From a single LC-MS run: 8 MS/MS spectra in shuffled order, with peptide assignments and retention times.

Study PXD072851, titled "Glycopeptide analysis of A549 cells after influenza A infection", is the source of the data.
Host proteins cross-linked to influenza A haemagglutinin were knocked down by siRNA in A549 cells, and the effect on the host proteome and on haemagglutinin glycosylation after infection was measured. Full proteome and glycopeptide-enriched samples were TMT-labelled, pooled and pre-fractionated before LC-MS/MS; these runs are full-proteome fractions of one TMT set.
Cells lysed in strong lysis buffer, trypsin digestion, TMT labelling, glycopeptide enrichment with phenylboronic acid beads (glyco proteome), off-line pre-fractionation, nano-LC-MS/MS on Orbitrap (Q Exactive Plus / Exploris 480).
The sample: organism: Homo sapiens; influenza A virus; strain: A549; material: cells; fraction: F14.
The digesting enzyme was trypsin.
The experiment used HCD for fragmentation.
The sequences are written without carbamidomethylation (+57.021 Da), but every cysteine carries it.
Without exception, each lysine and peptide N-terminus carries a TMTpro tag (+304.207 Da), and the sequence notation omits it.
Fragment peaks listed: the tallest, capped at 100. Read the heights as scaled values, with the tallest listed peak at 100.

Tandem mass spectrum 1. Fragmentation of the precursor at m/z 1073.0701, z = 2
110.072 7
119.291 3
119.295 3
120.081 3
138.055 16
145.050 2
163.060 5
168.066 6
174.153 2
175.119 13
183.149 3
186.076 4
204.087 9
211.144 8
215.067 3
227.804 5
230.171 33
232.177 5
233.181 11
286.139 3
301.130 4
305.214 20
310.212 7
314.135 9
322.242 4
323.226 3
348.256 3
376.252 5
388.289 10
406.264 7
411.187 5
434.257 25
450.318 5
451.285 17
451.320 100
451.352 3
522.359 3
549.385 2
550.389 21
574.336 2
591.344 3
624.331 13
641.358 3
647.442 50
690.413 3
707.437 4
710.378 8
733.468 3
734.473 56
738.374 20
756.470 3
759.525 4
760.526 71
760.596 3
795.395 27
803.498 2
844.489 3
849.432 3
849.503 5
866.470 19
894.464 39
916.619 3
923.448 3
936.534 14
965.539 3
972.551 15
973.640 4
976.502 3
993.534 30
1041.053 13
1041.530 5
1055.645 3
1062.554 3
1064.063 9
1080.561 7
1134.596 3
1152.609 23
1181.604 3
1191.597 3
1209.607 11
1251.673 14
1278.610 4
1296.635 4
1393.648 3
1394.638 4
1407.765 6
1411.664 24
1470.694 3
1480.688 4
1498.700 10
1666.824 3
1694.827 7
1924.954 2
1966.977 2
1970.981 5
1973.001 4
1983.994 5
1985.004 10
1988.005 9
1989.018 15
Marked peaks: 451.320 = y1 +K, 550.389 = y2 +V, 647.442 = y3 +P, 734.473 = y4 +S, 849.503 = y5 +D, 936.534 = y6 +S, 1152.609 = y8 +SE, 1251.673 = y9 +V, 1407.765 = y11 +GV, 434.257 = b1 +E, 624.331 = b2 +W(kyn), 738.374 = b3 +N, 795.395 = b4 +G, 894.464 = b5 +V, 993.534 = b6 +V, 1080.561 = b7 +S, 1209.607 = b8 +E, 1296.635 = b9 +S, 1411.664 = b10 +D, 1498.700 = b11 +S, 1694.827 = b13 +PV, 1134.596 = y8-H2O, 976.502 = b6-NH3, 1062.554 = b7-H2O, 1191.597 = b8-H2O, 1393.648 = b10-H2O, 1394.638 = b10-NH3, 1480.688 = b11-H2O, 406.264 = a1, 710.378 = a3, 866.470 = a5, 965.539 = a6, 1470.694 = a11, 1666.824 = a13, 1064.063 = prec-H2O(2+), 305.214 = intact tag
Assignment: EW(kyn)NGVVSESDSPVK, 90%
RT (min): 65.3

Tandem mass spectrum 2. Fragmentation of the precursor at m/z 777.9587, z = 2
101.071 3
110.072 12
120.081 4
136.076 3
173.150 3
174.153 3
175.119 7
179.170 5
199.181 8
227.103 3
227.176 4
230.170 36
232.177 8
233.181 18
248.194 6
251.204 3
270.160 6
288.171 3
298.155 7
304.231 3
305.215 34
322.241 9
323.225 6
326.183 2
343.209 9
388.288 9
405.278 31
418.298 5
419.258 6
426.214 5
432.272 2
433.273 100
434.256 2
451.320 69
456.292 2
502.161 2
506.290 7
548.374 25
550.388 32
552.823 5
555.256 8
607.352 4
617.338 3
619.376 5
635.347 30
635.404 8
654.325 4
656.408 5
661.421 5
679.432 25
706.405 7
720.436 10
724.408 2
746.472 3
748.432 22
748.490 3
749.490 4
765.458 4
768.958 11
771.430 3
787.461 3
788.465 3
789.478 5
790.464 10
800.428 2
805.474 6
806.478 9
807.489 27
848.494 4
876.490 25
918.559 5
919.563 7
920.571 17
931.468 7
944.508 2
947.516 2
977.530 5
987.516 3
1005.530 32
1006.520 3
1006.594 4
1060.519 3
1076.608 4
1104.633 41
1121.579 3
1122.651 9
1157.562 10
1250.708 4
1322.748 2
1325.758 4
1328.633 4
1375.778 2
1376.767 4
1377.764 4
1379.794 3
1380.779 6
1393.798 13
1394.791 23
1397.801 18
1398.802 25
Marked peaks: 451.320 = y1 +K, 550.388 = y2 +V, 679.432 = y3 +E, 807.489 = y4 +Q, 920.571 = y5 +L, 1122.651 = y6 +W(ox), 433.273 = b1 +Q, 635.347 = b2 +W(ox), 748.432 = b3 +L, 876.490 = b4 +Q, 1005.530 = b5 +E, 661.421 = y3-H2O, 789.478 = y4-H2O, 790.464 = y4-NH3, 1104.633 = y6-H2O, 552.823 = y6-H2O(2+), 617.338 = b2-H2O, 987.516 = b5-H2O, 405.278 = a1, 607.352 = a2, 720.436 = a3, 848.494 = a4, 768.958 = prec-H2O(2+), 101.071 = imm Q, 305.215 = intact tag
Assignment: QW(ox)LQEVK, 90%
RT (min): 68.0

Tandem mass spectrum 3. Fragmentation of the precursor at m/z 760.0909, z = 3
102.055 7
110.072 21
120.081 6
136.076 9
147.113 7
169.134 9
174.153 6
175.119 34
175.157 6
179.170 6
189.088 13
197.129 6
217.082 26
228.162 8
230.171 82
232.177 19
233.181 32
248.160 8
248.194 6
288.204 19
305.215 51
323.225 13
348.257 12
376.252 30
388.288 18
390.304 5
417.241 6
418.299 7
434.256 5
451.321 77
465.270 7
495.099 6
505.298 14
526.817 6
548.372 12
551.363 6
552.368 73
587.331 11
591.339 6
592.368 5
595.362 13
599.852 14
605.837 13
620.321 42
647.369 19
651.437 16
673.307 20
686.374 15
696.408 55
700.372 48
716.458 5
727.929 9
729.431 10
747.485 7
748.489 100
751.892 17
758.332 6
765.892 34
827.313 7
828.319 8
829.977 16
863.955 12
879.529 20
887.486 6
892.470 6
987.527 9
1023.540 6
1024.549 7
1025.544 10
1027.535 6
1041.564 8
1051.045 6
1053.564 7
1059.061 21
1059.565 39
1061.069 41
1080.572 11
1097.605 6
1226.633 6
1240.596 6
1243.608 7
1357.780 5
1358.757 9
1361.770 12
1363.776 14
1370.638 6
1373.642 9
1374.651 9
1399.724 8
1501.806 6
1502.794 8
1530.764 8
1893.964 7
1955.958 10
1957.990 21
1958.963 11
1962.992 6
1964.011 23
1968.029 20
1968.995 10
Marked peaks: 451.321 = y1 +K, 552.368 = y2 +T, 651.437 = y3 +V, 748.489 = y4 +P, 879.529 = y5 +M, 1097.605 = y6 +W(diox), 1226.633 = y7 +E, 829.977 = y8(2+) +K, 887.486 = y9(2+) +D, 376.252 = b1 +A, 505.298 = b2 +E, 620.321 = b3 +D, 526.817 = b4(2+) +K, 591.339 = b5(2+) +E, 1399.724 = b6 +W(diox), 700.372 = b6(2+), 1530.764 = b7 +M, 765.892 = b7(2+), 863.955 = b9(2+) +PV, 1080.572 = y6-NH3, 348.257 = a1, 102.055 = imm E, 305.215 = intact tag
Assignment: AEDKEW(diox)MPVTK, 90%
RT (min): 63.9

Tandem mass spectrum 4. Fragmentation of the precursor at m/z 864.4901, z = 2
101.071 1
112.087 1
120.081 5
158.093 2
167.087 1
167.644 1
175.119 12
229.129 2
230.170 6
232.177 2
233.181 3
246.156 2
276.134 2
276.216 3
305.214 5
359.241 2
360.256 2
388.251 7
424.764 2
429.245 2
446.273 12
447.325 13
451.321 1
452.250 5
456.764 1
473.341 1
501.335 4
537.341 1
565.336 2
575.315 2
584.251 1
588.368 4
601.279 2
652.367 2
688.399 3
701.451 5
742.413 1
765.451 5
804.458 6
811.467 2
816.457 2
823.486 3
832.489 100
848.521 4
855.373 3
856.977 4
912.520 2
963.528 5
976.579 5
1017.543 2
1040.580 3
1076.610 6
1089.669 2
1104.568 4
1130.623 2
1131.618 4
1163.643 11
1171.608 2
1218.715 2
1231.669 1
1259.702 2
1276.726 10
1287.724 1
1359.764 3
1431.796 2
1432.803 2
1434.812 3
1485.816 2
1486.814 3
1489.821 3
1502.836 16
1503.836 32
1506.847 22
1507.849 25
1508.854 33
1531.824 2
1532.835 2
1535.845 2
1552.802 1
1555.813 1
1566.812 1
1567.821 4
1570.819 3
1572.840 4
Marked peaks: 175.119 = y1 +R, 246.156 = y2 +A, 359.241 = y3 +L, 446.273 = y4 +S, 575.315 = y5 +E, 688.399 = y6 +I, 816.457 = y7 +Q, 963.528 = y8 +F, 1076.610 = y9 +L, 1163.643 = y10 +S, 1276.726 = y11 +I, 452.250 = b1 +M(ox), 565.336 = b2 +I, 652.367 = b3 +S, 765.451 = b4 +L, 912.520 = b5 +F, 1040.580 = b6 +Q, 158.093 = y1-NH3, 229.129 = y2-NH3, 429.245 = y4-NH3, 1259.702 = y11-NH3, 501.335 = b2-CH4SO, 588.368 = b3-CH4SO, 701.451 = b4-CH4SO, 848.521 = b5-CH4SO, 976.579 = b6-CH4SO, 1089.669 = b7-CH4SO, 1535.845 = b11-H2O, 537.341 = a2, 832.489 = prec-CH4SO(2+), 101.071 = imm Q, 112.087 = imm R-NH3, 120.081 = imm F, 305.214 = intact tag
Assignment: M(ox)ISLFQIESLAR, 99%
RT (min): 111.7

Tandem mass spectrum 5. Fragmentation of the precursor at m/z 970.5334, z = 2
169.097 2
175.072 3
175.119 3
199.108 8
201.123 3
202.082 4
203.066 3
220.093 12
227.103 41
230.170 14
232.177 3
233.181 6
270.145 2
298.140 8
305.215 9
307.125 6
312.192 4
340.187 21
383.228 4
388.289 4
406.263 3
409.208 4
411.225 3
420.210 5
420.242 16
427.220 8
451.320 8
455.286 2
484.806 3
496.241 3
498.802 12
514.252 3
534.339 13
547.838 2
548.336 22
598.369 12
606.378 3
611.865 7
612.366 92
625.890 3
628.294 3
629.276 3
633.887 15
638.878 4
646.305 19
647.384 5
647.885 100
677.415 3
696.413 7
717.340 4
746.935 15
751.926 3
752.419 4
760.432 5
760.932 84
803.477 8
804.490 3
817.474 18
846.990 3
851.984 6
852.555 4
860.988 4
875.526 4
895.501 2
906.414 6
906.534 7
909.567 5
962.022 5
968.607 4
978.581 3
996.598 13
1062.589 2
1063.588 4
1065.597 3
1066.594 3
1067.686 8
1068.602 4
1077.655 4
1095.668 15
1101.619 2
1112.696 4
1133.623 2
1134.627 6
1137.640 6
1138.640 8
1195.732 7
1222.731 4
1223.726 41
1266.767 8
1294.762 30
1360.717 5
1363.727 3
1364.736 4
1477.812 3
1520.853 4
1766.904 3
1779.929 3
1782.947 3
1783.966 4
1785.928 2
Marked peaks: 220.093 = y2 +SN, 307.125 = y3 +S, 420.210 = y4 +I, 646.305 = y6 +PE, 717.340 = y7 +A, 420.242 = b1 +D, 909.567 = b3 +KG, 996.598 = b4 +S, 1095.668 = b5 +V, 1223.726 = b6 +Q, 612.366 = b6(2+), 1294.762 = b7 +A, 647.885 = b7(2+), 696.413 = b8(2+) +P, 1520.853 = b9 +E, 760.932 = b9(2+), 817.474 = b10(2+) +I, 860.988 = b11(2+) +S, 202.082 = y2-H2O, 203.066 = y2-NH3, 628.294 = y6-H2O, 629.276 = y6-NH3, 978.581 = b4-H2O, 1077.655 = b5-H2O, 638.878 = b7-H2O(2+), 751.926 = b9-H2O(2+), 752.419 = b9-NH3(2+), 851.984 = b11-H2O(2+), 895.501 = b12-H2O(2+), 968.607 = a4, 1195.732 = a6, 1266.767 = a7, 962.022 = prec-NH3(2+), 169.097 = internal-AP, 175.072 = internal-SS, 199.108 = internal-PE-CO, 201.123 = internal-IS, 227.103 = internal-PE, 298.140 = internal-APE, 340.187 = internal-PEI, 411.225 = internal-APEI, 427.220 = internal-PEIS, 514.252 = internal-PEISS, 305.215 = intact tag
Assignment: DKGSVQAPEISSN, 99%
RT (min): 42.2

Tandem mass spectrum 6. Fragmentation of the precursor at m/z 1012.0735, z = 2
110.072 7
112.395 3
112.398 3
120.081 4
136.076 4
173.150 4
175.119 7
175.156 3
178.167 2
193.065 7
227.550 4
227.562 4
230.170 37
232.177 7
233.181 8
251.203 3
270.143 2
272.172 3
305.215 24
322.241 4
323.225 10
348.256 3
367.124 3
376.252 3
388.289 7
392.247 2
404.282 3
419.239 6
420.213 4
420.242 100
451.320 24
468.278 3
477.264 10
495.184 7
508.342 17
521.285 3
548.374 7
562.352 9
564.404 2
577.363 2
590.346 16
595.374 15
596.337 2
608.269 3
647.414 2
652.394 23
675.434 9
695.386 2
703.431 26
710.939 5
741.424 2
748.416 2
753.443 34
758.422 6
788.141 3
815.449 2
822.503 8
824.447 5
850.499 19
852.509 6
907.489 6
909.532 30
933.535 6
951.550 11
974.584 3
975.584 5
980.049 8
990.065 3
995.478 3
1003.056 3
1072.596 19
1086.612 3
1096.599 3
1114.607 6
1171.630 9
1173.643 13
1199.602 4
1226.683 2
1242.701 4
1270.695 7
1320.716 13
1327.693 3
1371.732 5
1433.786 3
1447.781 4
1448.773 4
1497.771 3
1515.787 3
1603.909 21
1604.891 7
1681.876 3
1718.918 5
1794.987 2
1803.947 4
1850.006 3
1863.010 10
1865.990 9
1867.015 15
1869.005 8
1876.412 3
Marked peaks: 451.320 = y1 +K, 508.342 = y2 +G, 595.374 = y3 +S, 652.394 = y4 +G, 753.443 = y5 +T, 852.509 = y6 +V, 909.532 = y7 +G, 1072.596 = y8 +Y, 1173.643 = y9 +T, 1320.716 = y10 +F, 1433.786 = y11 +L, 1603.909 = y13 +GL, 420.242 = b1 +N(deam), 477.264 = b2 +G, 590.346 = b3 +L, 703.431 = b4 +L, 850.499 = b5 +F, 951.550 = b6 +T, 1114.607 = b7 +Y, 1171.630 = b8 +G, 1270.695 = b9 +V, 1515.787 = b12 +TGS, 577.363 = y3-H2O, 933.535 = b6-H2O, 1096.599 = b7-H2O, 392.247 = a1, 562.352 = a3, 675.434 = a4, 822.503 = a5, 1086.612 = a7, 1242.701 = a9, 1003.056 = prec-H2O(2+), 120.081 = imm F, 136.076 = imm Y, 305.215 = intact tag
Assignment: N(deam)GLLFTYGVTGSGK, 99%
RT (min): 95.9

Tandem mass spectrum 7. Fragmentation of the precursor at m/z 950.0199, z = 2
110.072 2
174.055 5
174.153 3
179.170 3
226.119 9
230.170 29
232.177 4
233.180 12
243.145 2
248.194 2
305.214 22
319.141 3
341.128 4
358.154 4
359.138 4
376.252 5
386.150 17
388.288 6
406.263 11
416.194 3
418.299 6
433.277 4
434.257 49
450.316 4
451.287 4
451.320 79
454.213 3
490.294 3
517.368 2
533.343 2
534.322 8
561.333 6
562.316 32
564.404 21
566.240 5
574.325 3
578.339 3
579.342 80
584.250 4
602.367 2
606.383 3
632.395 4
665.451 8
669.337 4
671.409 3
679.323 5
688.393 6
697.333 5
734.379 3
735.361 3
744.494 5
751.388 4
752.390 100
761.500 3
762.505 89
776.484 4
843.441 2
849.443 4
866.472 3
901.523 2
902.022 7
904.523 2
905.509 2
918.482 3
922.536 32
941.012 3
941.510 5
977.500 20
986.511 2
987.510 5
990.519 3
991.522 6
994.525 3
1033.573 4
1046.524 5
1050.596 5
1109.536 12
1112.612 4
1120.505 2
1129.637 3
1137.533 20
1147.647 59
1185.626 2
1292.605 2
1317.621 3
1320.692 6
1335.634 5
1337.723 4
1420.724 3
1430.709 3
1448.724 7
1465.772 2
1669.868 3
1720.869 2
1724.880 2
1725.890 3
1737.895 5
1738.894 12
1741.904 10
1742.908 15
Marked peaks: 451.320 = y1 +K, 564.404 = y2 +I, 665.451 = y3 +T, 762.505 = y4 +P, 922.536 = y5 +C, 1050.596 = y6 +Q, 1147.647 = y7 +P, 574.325 = y7(2+), 1337.723 = y8 +W(kyn), 1465.772 = y9 +Q, 434.257 = b1 +E, 562.316 = b2 +Q, 752.390 = b3 +W(kyn), 849.443 = b4 +P, 977.500 = b5 +Q, 1137.533 = b6 +C, 1335.634 = b8 +PT, 1448.724 = b9 +I, 744.494 = y4-H2O, 904.523 = y5-H2O, 905.509 = y5-NH3, 1033.573 = y6-NH3, 1129.637 = y7-H2O, 1320.692 = y8-NH3, 734.379 = b3-H2O, 735.361 = b3-NH3, 1120.505 = b6-NH3, 1317.621 = b8-H2O, 1430.709 = b9-H2O, 406.263 = a1, 534.322 = a2, 1109.536 = a6, 1420.724 = a9, 941.012 = prec-H2O(2+), 941.510 = prec-NH3(2+), 226.119 = internal-PQ, 319.141 = internal-QW(kyn), 341.128 = internal-CPT-H2O, 359.138 = internal-CPT, 386.150 = internal-PQC, 416.194 = internal-QW(kyn)P, 584.250 = internal-PQCPT, 697.333 = internal-PQCPTI, 305.214 = intact tag
Assignment: EQW(kyn)PQCPTIK, 90%
RT (min): 55.7

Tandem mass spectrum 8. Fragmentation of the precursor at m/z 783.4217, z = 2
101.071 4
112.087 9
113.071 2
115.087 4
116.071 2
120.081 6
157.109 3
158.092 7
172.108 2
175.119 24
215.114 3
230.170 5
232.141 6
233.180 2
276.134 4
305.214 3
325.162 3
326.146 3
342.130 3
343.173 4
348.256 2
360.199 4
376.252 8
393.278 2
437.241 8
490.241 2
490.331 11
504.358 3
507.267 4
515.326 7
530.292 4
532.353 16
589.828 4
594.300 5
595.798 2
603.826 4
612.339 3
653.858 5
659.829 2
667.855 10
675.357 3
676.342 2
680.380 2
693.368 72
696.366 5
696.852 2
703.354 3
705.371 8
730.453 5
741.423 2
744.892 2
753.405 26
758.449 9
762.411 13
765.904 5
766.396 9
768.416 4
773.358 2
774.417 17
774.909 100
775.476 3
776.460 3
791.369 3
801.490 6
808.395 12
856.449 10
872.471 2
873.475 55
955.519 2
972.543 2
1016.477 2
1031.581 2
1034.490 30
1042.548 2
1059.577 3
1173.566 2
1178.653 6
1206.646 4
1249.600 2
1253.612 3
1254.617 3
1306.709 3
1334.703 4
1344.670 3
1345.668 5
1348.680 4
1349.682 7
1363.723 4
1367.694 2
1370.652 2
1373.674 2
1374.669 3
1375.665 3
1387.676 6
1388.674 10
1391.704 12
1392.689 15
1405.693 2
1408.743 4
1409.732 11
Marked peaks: 175.119 = y1 +R, 232.141 = y2 +G, 360.199 = y3 +Q, 507.267 = y4 +F, 594.300 = y5 +S, 693.368 = y6 +V, 808.395 = y7 +D, 1034.490 = y9 +PE, 595.798 = y10(2+) +R, 376.252 = b1 +A, 532.353 = b2 +R, 758.449 = b4 +PE, 873.475 = b5 +D, 437.241 = b5(2+), 972.543 = b6 +V, 1059.577 = b7 +S, 530.292 = b7(2+), 1206.646 = b8 +F, 603.826 = b8(2+), 1334.703 = b9 +Q, 667.855 = b9(2+), 696.366 = b10(2+) +G, 157.109 = y1-H2O, 158.092 = y1-NH3, 215.114 = y2-NH3, 343.173 = y3-NH3, 490.241 = y4-NH3, 675.357 = y6-H2O, 676.342 = y6-NH3, 791.369 = y7-NH3, 1016.477 = y9-H2O, 1173.566 = y10-NH3, 515.326 = b2-NH3, 741.423 = b4-NH3, 856.449 = b5-NH3, 955.519 = b6-NH3, 1042.548 = b7-NH3, 348.256 = a1, 504.358 = a2, 730.453 = a4, 1031.581 = a7, 1178.653 = a8, 1306.709 = a9, 774.417 = prec-H2O(2+), 774.909 = prec-NH3(2+), 276.134 = internal-FQ, 342.130 = internal-PED, 101.071 = imm Q, 112.087 = imm R-NH3, 120.081 = imm F, 305.214 = intact tag
Assignment: ARPEDVSFQGR, 99%
RT (min): 28.4